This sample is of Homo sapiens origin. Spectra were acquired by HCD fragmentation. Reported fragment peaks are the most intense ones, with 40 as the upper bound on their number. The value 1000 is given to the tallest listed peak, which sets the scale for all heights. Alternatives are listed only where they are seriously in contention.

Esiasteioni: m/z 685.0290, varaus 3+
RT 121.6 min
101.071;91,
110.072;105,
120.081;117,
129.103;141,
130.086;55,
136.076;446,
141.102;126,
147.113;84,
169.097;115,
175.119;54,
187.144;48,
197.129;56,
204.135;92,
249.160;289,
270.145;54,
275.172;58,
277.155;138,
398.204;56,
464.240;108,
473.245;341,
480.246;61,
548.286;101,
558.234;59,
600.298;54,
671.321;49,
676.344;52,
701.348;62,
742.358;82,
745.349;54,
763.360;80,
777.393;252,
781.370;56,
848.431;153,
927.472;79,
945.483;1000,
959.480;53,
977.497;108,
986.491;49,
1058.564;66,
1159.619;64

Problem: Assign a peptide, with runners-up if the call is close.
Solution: {"LYTTSSQLTLPATQC(+57.02)LAGK": "almost certain"}

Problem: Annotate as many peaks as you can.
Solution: y1 147.113 | y2 204.135 | y3 275.172 | y5 548.286 | y6 676.344 | y7 777.393 | y8 848.431 | y9 945.483 | y9++ 473.245 | y10 1058.564 | y11 1159.619 | b2 277.155 | b7 781.370 | y1-H2O 129.103 | y1-NH3 130.086 | y9-H2O 927.472 | y9-H2O++ 464.240 | b7-H2O 763.360 | b9-H2O 977.497 | a2 249.160 | internal PA-CO 141.102 | internal PA 169.097 | internal PAT 270.145 | internal PATQ 398.204 | internal PATQC(+57.02) 558.234 | internal PATQC(+57.02)L 671.321 | imm(Q) 101.071 | imm(Y) 136.076

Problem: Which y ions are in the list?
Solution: y1, y2, y3, y5, y6, y7, y8, y9, y10 and y11.